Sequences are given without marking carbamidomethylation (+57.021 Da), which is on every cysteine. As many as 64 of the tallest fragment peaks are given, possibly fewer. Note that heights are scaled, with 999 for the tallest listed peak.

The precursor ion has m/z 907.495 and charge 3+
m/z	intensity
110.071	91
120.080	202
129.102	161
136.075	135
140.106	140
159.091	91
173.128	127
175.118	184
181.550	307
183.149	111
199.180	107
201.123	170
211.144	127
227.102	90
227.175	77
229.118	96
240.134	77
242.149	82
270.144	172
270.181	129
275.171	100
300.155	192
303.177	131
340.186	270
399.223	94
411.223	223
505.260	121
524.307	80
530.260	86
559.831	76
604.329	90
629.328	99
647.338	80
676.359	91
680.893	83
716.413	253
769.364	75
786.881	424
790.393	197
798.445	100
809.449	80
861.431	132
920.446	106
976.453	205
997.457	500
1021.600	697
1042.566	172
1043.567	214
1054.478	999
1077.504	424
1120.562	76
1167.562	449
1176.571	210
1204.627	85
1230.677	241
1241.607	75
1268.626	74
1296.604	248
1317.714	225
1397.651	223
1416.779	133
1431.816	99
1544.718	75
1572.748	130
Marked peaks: y3+ = 275.171; y5+ = 505.260; y6+ = 604.329; y8+ = 790.393; y9+ = 861.431; y10+ = 976.453; y11+ = 1077.504; y12+ = 1176.571; b2+ = 201.123; b7+ = 809.449; b9+ = 1021.600; b10++ = 559.831; b12++ = 680.893; b13+ = 1431.816; b13++ = 716.413; y1-H2O+ = 129.102; a2+ = 173.128; internal PLE = 340.186; internal PLEA = 411.223; internal PLEAL = 524.307; immonium H = 110.071
Sequences that fit: {"TVLSSHK[+56.0262]VLPLEALVTDAGEVTEAGK": "good, 85%"}
Modifications: propionylation on K7 | Calculated mass: 2719.4644 Da | Matched intensity: 34% | Bond coverage: 14 of 25 | Protein match: Stalled ribosome sensor GCN1 (GCN1, Q92616) | Residues: 610-635 | Taxon: Homo sapiens | Residues whose order the peaks leave open: T1-V2, L3-K7, V8-L9, L11-E12, G19-E20, T22-E23, A24-K26

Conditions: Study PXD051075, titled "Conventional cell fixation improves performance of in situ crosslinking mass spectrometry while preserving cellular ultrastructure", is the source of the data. The study's record names Escherichia coli and Homo sapiens. Conditions of this sample: strain: A549; material: cells; treatment: no fixation; dose: 1 mM labeling reagent; time: 30 min labeling; medium: Ham's F-12K with 10% FBS. enzyme=trypsin. Which instrument and fragmentation? Orbitrap Eclipse and HCD.